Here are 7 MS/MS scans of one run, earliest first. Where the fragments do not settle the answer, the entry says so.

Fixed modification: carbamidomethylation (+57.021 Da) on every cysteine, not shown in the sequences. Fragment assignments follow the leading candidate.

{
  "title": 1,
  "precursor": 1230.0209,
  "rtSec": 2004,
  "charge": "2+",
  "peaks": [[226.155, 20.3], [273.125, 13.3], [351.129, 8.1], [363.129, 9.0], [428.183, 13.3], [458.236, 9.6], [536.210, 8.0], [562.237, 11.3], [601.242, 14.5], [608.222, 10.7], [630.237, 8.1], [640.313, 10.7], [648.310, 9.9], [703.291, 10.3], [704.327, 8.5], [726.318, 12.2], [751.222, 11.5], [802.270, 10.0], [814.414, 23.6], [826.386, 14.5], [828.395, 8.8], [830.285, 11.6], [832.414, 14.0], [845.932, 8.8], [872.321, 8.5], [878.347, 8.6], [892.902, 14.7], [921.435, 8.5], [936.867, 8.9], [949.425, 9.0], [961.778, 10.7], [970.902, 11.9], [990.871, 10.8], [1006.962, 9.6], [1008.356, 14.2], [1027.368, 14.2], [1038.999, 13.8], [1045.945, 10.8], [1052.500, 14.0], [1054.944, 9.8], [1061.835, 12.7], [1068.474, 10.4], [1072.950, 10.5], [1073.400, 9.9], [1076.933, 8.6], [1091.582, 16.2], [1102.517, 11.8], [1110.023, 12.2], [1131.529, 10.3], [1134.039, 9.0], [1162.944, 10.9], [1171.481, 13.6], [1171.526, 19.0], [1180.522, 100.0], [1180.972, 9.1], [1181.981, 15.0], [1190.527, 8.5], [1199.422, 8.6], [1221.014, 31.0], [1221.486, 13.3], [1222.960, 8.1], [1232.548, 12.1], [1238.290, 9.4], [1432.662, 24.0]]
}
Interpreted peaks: y20 2+ (1054.94); b7 (704.33); b8 (832.41); b14 (1432.66); y7-H3PO4 (703.29); y9-H2O (1008.36); y19-H3PO4 2+ (949.43); y20-H2O 2+ (1045.95); b8-H2O (814.41); precursor-H3PO4 2+ (1180.52); precursor-NH3 2+ (1221.01); PGDETT internal (601.24)
Candidate peptides:
1. SFDLGSPKPGDETTPQGDS[+79.9663]ADEK at M+1: 0.70

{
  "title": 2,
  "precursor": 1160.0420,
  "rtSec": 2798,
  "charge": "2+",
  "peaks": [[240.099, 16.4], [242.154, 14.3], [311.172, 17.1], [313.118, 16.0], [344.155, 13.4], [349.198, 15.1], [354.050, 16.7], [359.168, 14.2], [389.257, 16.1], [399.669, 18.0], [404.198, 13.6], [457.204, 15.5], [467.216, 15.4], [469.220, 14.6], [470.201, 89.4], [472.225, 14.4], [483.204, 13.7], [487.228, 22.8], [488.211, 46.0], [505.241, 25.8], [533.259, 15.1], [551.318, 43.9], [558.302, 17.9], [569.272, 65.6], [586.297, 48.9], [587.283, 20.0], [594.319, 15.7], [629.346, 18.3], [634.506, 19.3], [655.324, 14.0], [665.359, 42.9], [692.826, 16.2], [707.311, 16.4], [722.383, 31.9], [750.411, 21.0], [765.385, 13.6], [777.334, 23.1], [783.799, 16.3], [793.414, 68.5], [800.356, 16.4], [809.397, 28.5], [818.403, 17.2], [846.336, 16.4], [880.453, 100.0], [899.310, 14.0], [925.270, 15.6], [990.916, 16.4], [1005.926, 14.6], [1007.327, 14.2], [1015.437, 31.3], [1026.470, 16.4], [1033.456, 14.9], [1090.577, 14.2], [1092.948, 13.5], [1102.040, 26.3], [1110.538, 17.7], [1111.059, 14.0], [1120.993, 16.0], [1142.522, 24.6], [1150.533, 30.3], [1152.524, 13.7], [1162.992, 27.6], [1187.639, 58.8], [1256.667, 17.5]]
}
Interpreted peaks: y4 (551.32); y5 (665.36); y6 (722.38); y7 (793.41); y8 (880.45); y10 (1090.58); y11 (1187.64); y11 2+ (594.32); b3 (404.20); b4 (505.24); y12-H3PO4 (1256.67); y15-H3PO4 2+ (765.39); b2-NH3 (240.10); b4-H2O (487.23); b4-NH3 (488.21); b5-H2O (586.30); b5-NH3 (587.28); b10-H3PO4 (1033.46); precursor-H3PO4 2+ (1110.54); precursor-H2O 2+ (1150.53)
Candidate peptides:
1. QQFTVSSGES[+79.9663]PPLSAGNIYQK at M+1: 0.90
2. QQFTVSS[+79.9663]GESPPLSAGNIYQK at M+1: 0.05
The fragments leave the site open.
Theoretical neutral mass: 2317.0628 Da

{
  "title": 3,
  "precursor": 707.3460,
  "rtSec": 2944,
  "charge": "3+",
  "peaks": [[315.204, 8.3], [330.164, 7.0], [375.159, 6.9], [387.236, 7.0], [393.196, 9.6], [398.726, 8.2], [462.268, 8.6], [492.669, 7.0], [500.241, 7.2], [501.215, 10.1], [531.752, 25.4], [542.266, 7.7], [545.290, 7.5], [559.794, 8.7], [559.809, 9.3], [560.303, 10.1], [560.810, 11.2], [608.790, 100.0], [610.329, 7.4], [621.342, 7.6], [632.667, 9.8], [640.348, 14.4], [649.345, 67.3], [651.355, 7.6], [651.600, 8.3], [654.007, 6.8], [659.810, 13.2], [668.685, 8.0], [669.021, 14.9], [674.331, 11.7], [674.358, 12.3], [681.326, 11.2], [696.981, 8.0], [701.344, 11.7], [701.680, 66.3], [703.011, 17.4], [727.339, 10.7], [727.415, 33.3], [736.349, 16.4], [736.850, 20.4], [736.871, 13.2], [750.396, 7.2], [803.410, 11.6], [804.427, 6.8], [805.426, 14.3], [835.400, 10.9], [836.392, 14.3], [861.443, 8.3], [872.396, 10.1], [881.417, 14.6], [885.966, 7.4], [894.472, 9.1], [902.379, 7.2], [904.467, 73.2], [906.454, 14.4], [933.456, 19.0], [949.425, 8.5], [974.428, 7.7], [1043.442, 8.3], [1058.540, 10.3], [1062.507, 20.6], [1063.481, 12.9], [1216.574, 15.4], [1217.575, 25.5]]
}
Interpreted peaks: y3 (315.20); y4 (462.27); y7 (727.42); y10 (1062.51); y10 2+ (531.75); y12 (1216.57); y12 2+ (608.79); y15 2+ (736.35); b6 (649.35); b8 (803.41); b9 (904.47); b11 (1058.54); y8-H3PO4 2+ (398.73); y12-H3PO4 2+ (559.81); y13-H3PO4 2+ (610.33); y15-H2O 2+ (727.34); y19-H2O 2+ (933.46); b15-H2O 2+ (736.85); precursor-H2O 3+ (701.34); precursor-NH3 3+ (701.68)
Candidate peptides:
1. HVPAPFPGTPGPAS[+79.9663]PPAFPAK: 0.90
Theoretical neutral mass: 2119.0292 Da
Peptide ends: one end was not made by the enzyme

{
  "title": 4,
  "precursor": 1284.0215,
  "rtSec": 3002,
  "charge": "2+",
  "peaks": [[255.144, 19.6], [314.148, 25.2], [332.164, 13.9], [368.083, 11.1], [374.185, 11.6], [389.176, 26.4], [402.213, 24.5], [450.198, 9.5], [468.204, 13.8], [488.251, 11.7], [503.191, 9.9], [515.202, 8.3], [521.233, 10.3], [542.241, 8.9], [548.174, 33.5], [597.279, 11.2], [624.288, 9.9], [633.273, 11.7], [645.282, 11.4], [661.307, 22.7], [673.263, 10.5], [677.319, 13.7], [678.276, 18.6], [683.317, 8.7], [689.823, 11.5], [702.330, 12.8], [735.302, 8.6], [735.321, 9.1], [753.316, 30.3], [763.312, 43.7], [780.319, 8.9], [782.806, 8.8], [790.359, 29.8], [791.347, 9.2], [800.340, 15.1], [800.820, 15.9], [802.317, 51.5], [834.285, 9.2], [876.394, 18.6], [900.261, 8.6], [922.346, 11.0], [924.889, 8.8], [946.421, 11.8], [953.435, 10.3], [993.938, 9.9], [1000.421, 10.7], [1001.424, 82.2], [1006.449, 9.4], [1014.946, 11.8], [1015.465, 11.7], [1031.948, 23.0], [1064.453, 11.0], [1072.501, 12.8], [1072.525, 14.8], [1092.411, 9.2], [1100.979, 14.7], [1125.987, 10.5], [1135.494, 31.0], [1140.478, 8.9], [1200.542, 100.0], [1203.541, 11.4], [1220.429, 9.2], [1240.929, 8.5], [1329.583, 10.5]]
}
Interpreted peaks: y2 (255.14); y3 (402.21); y6 (661.31); y7 (790.36); y12 (1200.54); y13 (1329.58); y20 2+ (1001.42); b3 (368.08); b9 (922.35); b5-H3PO4 (468.20); b5-H2O (548.17); b8-H3PO4 (753.32); b12-H3PO4 (1140.48); b12-H2O (1220.43); PGMAQG internal (542.24)
Candidate peptides:
1. AES[+79.9663]PTPGMAQGMEPGAGQEGAMFVH: 0.90
Theoretical neutral mass: 2566.0328 Da
Peptide ends: one end was not made by the enzyme

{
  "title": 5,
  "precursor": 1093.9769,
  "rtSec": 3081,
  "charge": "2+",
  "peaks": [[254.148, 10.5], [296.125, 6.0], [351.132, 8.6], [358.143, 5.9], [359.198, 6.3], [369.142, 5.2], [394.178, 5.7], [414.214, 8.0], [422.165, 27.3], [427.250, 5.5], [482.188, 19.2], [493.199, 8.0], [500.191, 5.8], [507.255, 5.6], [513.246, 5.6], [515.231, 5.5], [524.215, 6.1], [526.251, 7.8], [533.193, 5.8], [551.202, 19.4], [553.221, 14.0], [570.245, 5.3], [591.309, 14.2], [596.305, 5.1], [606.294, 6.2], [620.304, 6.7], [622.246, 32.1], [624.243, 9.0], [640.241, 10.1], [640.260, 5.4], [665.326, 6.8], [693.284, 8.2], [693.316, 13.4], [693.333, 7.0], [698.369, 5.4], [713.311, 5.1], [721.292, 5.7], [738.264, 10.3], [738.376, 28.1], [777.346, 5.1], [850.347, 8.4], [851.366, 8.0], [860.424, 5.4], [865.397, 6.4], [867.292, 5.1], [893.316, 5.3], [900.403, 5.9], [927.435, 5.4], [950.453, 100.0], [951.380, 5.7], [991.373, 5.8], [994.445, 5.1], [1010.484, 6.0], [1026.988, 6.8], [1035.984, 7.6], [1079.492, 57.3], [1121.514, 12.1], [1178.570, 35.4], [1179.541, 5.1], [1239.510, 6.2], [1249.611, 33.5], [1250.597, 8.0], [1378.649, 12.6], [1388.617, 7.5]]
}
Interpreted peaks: y5 (591.31); y6 (738.38); y8 (950.45); y9 (1079.49); y10 (1178.57); y11 (1249.61); y12 (1378.65); b4 (359.20); b7 (738.26); b3-H2O (254.15); b10-H2O (991.37); b11-H3PO4 (1010.48)
Candidate peptides:
1. ASLSS[+79.9663]PDAEAVEPDFSSIER: 0.80
2. ASLS[+79.9663]SPDAEAVEPDFSSIER: 0.05
The fragments leave the site open.

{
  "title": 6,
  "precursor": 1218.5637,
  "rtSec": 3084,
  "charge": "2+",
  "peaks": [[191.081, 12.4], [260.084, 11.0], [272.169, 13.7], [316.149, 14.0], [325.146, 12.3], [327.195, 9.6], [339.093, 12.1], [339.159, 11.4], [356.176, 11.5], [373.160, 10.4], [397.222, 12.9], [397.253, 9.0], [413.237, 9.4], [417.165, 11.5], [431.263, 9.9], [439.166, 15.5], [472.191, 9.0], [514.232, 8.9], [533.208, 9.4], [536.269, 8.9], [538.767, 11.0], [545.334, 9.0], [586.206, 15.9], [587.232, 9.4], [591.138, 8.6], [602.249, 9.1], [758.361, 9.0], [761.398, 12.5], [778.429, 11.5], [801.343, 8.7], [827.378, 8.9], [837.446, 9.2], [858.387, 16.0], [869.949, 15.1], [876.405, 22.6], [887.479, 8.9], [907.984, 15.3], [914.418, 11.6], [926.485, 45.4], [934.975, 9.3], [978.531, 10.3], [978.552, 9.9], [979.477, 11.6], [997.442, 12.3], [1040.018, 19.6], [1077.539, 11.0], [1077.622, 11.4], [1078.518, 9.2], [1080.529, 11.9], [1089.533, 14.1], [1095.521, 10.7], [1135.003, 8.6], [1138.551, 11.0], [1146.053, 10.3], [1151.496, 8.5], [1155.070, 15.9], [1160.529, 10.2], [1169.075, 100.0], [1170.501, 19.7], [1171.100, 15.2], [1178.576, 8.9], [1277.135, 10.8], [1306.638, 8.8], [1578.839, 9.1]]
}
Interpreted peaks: y2 (272.17); y3 (439.17); y7 (876.41); y20 2+ (1146.05); b3 (260.08); b6 (602.25); y7-H3PO4 (778.43); y7-H2O (858.39); y9-H3PO4 (978.55); b10-NH3 (997.44); b11-H2O (1095.52); precursor-H3PO4 2+ (1169.08); SDI internal (316.15); PTLT internal (413.24)
Candidate peptides:
1. GSDIDNPTLTVMDISPPSRS[+79.9663]PR at M+1: 0.75
2. GSDIDN[+0.9840]PTLTVMDISPPSRS[+79.9663]PR: 0.10
Either deamidation, or the instrument picked a heavier isotope.

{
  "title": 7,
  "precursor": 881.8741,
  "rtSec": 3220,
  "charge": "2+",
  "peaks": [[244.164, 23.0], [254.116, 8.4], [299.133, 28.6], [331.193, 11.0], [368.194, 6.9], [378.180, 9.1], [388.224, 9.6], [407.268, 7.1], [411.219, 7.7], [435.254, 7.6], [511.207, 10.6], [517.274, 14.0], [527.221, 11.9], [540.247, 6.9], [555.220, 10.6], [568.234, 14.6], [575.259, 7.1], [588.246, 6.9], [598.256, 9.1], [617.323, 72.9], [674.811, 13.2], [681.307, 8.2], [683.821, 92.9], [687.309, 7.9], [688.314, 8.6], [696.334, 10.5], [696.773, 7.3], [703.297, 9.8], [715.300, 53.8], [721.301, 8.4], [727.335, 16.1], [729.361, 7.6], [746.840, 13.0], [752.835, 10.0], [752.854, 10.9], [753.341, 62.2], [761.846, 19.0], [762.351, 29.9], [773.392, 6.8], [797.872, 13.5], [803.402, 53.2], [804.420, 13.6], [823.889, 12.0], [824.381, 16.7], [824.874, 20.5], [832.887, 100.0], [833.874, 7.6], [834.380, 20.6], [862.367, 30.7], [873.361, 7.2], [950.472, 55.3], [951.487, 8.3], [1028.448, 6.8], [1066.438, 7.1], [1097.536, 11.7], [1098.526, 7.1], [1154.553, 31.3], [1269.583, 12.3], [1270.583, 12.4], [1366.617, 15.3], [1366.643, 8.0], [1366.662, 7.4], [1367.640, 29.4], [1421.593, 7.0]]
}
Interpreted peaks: y2 (244.16); y3 (331.19); y4 (388.22); y6 (617.32); y7 (803.40); y8 (950.47); y9 (1097.54); y10 (1154.55); y11 (1269.58); y12 (1366.64); y12 2+ (683.82); y13 2+ (727.34); y12-H2O 2+ (674.81); y14-H3PO4 2+ (761.85); b4-H3PO4 (299.13); b6-H3PO4 (511.21); b7-H3PO4 (568.23); b8-H3PO4 (715.30); b9-H3PO4 (862.37); b14-H3PO4 (1421.59); precursor-H3PO4 2+ (832.89); precursor-NH3 2+ (873.36); y14-H3PO4 2+ iso1 (762.35); y11 iso1 (1270.58)
Candidate peptides:
1. AAS[+79.9663]SPDGFFWTQGSPK: 0.60
2. AASS[+79.9663]PDGFFWTQGSPK: 0.40
The fragments leave the site open.

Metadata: The sample derives from Homo sapiens. Digestion: trypsin. The spectra were recorded on autoflex.